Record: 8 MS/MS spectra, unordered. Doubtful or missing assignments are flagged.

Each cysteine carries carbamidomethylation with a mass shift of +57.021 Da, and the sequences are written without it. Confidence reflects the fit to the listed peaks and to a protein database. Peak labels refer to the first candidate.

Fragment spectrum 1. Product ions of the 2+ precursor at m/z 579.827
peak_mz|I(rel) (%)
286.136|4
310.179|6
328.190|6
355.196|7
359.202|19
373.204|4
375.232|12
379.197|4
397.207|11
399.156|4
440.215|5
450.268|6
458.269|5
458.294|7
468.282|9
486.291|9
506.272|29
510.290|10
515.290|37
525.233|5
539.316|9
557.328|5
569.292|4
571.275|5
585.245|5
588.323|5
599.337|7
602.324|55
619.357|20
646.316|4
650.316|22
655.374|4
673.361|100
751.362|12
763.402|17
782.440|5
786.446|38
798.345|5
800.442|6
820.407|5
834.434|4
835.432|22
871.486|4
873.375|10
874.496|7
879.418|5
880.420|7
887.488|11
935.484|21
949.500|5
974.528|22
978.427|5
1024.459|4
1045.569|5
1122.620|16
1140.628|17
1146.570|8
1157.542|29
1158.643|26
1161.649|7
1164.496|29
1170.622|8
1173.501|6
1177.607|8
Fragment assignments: 355.196 -> b4-H2O | 373.204 -> b4 | 458.294 -> a5 | 468.282 -> b5-H2O | 486.291 -> b5 | 539.316 -> b6-H2O | 557.328 -> b6 | 602.324 -> y5 | 673.361 -> y6 | 786.446 -> y7 | 887.488 -> y8 | 1045.569 -> y10 | 1158.643 -> parent
ID: LGTTLADQALR
Reliability: very weak, 35%
Other candidates: LGTTLDAQALR [very weak, 35%]
These differ by one swap of neighbours.

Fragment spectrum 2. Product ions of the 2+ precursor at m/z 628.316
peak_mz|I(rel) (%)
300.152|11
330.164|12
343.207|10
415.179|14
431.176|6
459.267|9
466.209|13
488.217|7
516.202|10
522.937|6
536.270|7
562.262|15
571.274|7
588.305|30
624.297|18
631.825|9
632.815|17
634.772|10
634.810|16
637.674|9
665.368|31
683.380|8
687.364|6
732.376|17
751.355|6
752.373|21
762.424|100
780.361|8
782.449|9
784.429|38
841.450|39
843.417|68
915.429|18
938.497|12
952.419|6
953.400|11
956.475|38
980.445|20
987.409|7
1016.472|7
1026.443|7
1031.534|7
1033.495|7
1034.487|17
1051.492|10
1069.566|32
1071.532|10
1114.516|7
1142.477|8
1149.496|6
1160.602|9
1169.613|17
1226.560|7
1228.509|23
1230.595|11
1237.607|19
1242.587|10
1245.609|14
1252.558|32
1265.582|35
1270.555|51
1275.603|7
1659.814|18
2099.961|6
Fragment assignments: 300.152 -> b3 | 415.179 -> b4 | 459.267 -> y4 | 571.274 -> y5-NH3 | 588.305 -> y5 | 784.429 -> y7 | 841.450 -> y8 | 956.475 -> y9 | 1069.566 -> y10
ID: GELDGPVENGLR
Reliability: very strong, 99%
Elemental formula: C52H86N16O20
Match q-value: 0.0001

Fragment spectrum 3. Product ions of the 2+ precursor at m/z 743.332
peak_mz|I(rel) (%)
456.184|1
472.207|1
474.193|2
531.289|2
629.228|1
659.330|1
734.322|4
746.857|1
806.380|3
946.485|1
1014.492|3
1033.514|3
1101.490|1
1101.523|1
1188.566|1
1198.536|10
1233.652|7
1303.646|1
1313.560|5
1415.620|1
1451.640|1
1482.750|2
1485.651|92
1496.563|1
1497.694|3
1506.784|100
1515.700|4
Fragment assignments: 472.207 -> y3 | 734.322 -> parent-H2O++ | 1101.490 -> y8 | 1198.536 -> y9 | 1313.560 -> y10 | 1485.651 -> parent
ID: ATDPNECIICHR
Reliability: strong, 90%
Elemental formula: C59H96N20O21S2
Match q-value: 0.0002

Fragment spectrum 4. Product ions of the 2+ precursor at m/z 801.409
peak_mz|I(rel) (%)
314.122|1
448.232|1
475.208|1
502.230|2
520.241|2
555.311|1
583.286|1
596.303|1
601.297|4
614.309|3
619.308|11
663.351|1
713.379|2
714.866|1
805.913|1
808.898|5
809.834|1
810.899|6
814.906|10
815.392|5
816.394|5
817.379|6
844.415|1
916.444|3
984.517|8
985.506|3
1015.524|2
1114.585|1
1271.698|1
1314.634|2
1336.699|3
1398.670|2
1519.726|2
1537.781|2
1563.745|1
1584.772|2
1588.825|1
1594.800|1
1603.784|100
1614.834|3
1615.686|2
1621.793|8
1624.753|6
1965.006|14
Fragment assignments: 448.232 -> y3 | 502.230 -> b5-H2O | 520.241 -> b5 | 555.311 -> b6-CH4SO | 601.297 -> b6-H2O | 619.308 -> b6 | 844.415 -> b8
ID: AM(+15.99)STLVPQGGPVLCR
Reliability: strong, 90%
Elemental formula: C67H116N20O21S2
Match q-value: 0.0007

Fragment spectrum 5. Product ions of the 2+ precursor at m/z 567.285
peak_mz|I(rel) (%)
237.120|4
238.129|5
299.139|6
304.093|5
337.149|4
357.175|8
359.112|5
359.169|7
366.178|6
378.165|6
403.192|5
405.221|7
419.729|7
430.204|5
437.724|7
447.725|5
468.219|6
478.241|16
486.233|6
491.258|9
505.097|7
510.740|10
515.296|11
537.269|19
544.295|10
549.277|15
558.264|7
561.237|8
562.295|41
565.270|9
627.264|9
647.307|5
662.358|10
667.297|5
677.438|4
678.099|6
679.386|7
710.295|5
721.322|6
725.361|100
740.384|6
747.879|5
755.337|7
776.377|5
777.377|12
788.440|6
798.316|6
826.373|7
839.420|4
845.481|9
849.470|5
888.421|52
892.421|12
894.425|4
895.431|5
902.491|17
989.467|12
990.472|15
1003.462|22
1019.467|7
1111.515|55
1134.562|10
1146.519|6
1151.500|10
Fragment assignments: 357.175 -> b3 | 478.241 -> y4 | 510.740 -> y9++ | 549.277 -> y5 | 662.358 -> y6 | 777.377 -> y7 | 888.421 -> b8 | 892.421 -> y8 | 1003.462 -> y9-NH3
ID: LQDDLATMAR
Reliability: very strong, 99%
Elemental formula: C46H80N14O17S
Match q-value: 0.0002

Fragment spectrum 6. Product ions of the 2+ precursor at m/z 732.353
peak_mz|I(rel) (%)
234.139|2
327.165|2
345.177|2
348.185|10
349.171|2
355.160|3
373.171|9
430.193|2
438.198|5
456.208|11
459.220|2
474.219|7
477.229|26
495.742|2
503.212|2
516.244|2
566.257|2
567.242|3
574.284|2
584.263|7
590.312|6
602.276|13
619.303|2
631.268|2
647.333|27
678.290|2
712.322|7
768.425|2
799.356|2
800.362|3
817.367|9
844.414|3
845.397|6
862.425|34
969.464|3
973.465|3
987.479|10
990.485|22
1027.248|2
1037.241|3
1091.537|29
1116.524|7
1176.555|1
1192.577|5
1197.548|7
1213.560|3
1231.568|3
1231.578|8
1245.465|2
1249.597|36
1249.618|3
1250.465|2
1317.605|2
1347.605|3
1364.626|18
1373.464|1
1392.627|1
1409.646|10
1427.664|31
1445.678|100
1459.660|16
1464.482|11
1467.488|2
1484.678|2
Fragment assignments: 345.177 -> a4 | 348.185 -> y3 | 355.160 -> b4-H2O | 373.171 -> b4 | 456.208 -> b5-H2O | 459.220 -> y4-H2O | 474.219 -> b5 | 477.229 -> y4 | 495.742 -> y9++ | 574.284 -> a6 | 584.263 -> b6-H2O | 590.312 -> y5 | 602.276 -> b6 | 647.333 -> y6 | 712.322 -> b7-H2O | 799.356 -> b8-H2O | 817.367 -> b8 | 844.414 -> y8-H2O | 845.397 -> y8-NH3 | 862.425 -> y8 | 969.464 -> b10-H2O | 973.465 -> y9-NH3 | 987.479 -> b10 | 990.485 -> y9 | 1091.537 -> y10 | 1116.524 -> b11 | 1192.577 -> y11 | 1231.578 -> y12-H2O | 1249.597 -> y12 | 1317.605 -> b13 | 1347.605 -> y13-NH3 | 1364.626 -> y13
ID: VDGTTQQSGIENSK
Reliability: very strong, 99%
Elemental formula: C58H98N18O26
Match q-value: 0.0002

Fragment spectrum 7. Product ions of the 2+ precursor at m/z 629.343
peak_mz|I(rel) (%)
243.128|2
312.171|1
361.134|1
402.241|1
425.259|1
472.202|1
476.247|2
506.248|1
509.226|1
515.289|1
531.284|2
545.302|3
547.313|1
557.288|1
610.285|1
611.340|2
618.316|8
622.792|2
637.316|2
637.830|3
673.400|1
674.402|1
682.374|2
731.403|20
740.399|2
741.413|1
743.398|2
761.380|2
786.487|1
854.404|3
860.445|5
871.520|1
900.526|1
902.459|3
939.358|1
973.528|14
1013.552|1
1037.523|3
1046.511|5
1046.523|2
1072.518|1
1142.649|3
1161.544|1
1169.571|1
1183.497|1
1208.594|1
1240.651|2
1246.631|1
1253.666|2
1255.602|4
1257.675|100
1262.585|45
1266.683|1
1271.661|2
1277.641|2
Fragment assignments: 472.202 -> b4 | 515.289 -> y9++ | 545.302 -> y5 | 673.400 -> y6 | 786.487 -> y7 | 900.526 -> y8 | 1142.649 -> y10 | 1257.675 -> parent
ID: DLENLKAEVAR
Reliability: strong, 90%
Elemental formula: C53H92N16O19
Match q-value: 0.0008

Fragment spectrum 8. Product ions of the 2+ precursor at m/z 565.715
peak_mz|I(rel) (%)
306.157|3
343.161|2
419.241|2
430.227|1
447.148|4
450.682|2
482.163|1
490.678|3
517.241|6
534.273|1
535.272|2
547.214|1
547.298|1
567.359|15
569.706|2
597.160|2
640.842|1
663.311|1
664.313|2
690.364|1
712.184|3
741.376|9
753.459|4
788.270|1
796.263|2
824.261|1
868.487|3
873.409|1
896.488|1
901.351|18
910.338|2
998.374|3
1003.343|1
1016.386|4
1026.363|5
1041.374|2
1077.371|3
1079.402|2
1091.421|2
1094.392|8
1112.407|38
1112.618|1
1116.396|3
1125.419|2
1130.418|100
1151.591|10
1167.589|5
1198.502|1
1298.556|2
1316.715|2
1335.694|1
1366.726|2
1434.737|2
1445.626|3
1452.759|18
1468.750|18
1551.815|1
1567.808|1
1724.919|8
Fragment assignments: no ion series assigned
ID: not identified

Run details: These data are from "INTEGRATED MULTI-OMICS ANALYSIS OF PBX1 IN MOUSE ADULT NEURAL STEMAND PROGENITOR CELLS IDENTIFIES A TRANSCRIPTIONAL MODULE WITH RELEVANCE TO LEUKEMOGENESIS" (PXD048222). The sample derives from Mus musculus. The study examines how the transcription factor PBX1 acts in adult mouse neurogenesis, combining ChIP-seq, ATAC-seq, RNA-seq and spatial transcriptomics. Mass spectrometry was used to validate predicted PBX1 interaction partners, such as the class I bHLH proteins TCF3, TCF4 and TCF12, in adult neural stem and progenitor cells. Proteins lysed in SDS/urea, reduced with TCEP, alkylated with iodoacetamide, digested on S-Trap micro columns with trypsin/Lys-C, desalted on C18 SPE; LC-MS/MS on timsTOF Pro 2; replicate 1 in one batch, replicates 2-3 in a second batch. The protease used was trypsin. Mass spectrometer used: timsTOF Pro 2. Fragments with a clear isotope pattern were recalculated as singly charged ions.